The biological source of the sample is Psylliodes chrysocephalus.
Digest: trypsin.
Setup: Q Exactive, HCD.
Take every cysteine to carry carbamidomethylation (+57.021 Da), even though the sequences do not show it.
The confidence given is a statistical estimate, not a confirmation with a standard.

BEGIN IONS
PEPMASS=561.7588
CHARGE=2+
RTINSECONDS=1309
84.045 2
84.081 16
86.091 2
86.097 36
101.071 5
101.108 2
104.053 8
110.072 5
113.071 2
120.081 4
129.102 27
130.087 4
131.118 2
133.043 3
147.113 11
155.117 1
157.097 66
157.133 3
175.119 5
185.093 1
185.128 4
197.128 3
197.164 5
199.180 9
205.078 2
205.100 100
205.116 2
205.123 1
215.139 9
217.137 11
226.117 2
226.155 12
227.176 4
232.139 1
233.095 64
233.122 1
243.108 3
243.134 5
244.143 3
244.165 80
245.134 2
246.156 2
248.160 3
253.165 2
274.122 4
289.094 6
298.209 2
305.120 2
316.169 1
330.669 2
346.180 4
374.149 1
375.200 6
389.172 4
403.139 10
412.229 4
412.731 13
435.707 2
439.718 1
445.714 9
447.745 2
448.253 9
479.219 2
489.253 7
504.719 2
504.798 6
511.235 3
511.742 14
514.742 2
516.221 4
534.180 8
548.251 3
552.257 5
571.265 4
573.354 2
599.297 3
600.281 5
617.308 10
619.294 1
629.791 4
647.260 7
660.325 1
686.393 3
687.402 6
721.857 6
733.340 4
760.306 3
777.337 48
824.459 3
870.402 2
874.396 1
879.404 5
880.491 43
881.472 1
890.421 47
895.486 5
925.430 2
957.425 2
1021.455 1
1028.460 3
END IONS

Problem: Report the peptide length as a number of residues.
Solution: Residues: 9.

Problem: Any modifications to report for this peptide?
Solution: No, none to report.

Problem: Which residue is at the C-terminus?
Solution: Lysine [K].

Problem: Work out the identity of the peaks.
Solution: y_1 (147.113) | y_2 (244.165) | y_4 (489.253) | y_5 (617.308) | y_6 (777.337) | y_6^2+ (389.172) | y_7 (890.421) | y_7^2+ (445.714) | y_8 (1021.455) | y_8^2+ (511.235) | b_2 (233.095) | b_3 (346.180) | y_1-H2O (129.102) | y_1-NH3 (130.087) | y_2-H2O (226.155) | y_5-NH3 (600.281) | y_6-NH3 (760.306) | a_2 (205.100) | int QN (243.108) | int IC (274.122) | int CQ (289.094) | int QNM (374.149) | int CQN (403.139) | int ICQN (516.221) | int CQNM (534.180) | Imm-Q-NH3 (84.045) | Imm-K-NH3 (84.081) | Imm-L/I (86.097) | Imm-Q (101.071) | Imm-K (101.108) | Imm-M (104.053) | Imm-C(cam) (133.043)

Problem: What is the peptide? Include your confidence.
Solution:
1. TMICQNMPK - 99%

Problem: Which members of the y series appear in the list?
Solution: y1, y2, y4, y5, y6, y7 and y8.